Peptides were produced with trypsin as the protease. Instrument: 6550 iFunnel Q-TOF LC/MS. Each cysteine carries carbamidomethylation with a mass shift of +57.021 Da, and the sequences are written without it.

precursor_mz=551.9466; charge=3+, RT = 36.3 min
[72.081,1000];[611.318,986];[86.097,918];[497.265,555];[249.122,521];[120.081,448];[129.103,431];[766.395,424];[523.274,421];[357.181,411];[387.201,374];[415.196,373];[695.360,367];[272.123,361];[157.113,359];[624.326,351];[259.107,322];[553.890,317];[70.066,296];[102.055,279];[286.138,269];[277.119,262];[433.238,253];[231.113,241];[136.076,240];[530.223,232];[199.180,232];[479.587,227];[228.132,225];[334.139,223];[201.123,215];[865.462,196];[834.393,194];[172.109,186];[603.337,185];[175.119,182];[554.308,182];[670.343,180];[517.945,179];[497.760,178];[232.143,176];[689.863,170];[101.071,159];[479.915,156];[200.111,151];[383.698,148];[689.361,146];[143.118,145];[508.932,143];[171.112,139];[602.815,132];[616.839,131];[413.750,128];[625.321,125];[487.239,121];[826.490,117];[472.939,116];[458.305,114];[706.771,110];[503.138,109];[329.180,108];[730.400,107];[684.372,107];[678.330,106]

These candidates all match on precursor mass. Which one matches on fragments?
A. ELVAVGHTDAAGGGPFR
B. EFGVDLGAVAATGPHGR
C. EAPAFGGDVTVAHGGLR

Choose B, EFGVDLGAVAATGPHGR. How many b and y ions does each candidate match? 1 for A, 14 for B and 1 for C.

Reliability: almost certain, 99%
What each peak is:
- P immonium, 70.07
- V immonium, 72.08
- L/I immonium, 86.10
- a1+, 102.06
- F immonium, 120.08
- internal LG-CO, 143.12
- internal LG, 171.11
- y1+, 175.12
- y2+, 232.14
- a2+, 249.12
- b2-H2O+, 259.11
- internal GVD, 272.12
- b2+, 277.12
- internal DLG, 286.14
- b3+, 334.14
- y8++, 383.70
- b4-H2O+, 415.20
- y9++, 433.24
- y11++, 497.27
- y16+++, 508.93
- y5+, 523.27
- b5-H2O+, 530.22
- y13-NH3++, 602.82
- y13++, 611.32
- y6+, 624.33
- y7-NH3+, 678.33
- y15++, 689.36
- y15++ iso1, 689.86
- y7+, 695.36
- y8+, 766.40
- y9+, 865.46